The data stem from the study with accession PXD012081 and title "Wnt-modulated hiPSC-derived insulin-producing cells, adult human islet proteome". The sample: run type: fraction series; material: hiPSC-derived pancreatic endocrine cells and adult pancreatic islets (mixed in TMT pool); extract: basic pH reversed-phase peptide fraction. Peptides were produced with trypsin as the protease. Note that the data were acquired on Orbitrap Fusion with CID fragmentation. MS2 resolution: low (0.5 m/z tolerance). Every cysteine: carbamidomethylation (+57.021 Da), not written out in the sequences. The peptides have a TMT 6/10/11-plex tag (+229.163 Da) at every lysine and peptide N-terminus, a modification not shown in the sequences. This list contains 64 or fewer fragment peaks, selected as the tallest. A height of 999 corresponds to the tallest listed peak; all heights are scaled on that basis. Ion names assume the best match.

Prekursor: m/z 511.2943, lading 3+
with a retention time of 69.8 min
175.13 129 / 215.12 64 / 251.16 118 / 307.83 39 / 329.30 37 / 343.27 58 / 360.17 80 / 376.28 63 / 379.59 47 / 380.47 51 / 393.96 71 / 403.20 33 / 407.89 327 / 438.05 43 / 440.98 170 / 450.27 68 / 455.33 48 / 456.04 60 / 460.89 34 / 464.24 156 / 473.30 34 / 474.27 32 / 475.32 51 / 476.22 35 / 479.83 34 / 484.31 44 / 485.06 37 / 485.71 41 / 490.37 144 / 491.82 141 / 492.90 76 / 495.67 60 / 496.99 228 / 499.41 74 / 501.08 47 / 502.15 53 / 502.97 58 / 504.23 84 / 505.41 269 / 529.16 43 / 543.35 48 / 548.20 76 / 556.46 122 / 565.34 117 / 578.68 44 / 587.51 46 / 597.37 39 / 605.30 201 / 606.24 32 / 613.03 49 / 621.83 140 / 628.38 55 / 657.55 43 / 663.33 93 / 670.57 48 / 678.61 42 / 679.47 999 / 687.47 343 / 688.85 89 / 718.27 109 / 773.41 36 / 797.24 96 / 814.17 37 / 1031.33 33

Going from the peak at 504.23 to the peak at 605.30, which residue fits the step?
The spacing of 101.07 matches threonine (T), whose residue mass is 101.05.

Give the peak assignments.
175.13 = y1 +R; 403.20 = y3 +LD; 504.23 = y4 +T; 605.30 = y5 +T; 718.27 = y6 +I; 360.17 = y6++; 251.16 = b2++ +RD; 407.89 = b5++ +LAE; 464.24 = b6++ +I; 621.83 = b9++ +TTL; 679.47 = b10++ +D; 484.31 = b2-NH3; 597.37 = b3-NH3; 556.46 = b8-H2O++; 473.30 = a2; 505.41 = precursor-H2O+++; 606.24 = y5 isotope

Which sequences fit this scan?
RDLAEITTLDR
Confidence in the match: firm, 99%

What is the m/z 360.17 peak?
For m/z 360.17, the assignment is y6++: the last 6 residues (ITTLDR), charge 2+.

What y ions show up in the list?
y1, y3, y4, y5 and y6.

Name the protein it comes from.
Endoplasmic reticulum resident protein 44 (ERP44, Q9BS26), residues 148 to 158.